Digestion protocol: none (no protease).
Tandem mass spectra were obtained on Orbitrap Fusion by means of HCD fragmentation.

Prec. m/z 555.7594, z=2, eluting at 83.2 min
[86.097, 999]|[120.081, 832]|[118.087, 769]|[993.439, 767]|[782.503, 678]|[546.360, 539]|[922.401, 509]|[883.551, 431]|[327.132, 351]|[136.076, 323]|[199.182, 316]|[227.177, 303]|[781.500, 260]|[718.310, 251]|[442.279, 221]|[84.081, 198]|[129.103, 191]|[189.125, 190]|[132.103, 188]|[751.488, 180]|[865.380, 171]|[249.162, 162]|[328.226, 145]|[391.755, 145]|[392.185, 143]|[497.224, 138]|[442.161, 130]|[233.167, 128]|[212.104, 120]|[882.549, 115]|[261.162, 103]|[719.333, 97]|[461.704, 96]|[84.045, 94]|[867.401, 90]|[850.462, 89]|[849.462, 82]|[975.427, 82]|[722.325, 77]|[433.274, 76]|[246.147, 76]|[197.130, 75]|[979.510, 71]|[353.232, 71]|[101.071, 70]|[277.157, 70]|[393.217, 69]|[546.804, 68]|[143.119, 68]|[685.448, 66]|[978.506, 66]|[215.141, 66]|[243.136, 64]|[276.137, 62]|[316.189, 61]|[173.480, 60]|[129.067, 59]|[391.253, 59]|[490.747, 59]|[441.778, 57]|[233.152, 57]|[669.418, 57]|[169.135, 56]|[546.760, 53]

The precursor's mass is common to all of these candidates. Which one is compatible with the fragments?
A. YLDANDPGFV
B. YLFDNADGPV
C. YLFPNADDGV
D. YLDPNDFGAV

YLDPNDFGAV, labeled D.

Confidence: 0.99
Peak labels: 86.097 = immonium L/I | 101.071 = internal-GA-CO | 118.087 = y1 | 120.081 = immonium F | 129.067 = internal-GA | 136.076 = immonium Y | 189.125 = y2 | 212.104 = internal-PN | 246.147 = y3 | 249.162 = a2 | 276.137 = internal-FGA | 277.157 = b2 | 327.132 = internal-DPN | 392.185 = b3 | 393.217 = y4 | 442.161 = internal-DPND | 546.760 = precursor-H2O(2+) | 718.310 = b6 | 865.380 = b7 | 922.401 = b8 | 975.427 = b9-H2O | 993.439 = b9
Another precursor seems to contribute: LLTPVRLPSI, 2+, precursor 554.86. Ions: 132.103 = y1 | 227.177 = b2 | 316.189 = y3 | 328.226 = b3 | 781.500 = y7 | 882.549 = y8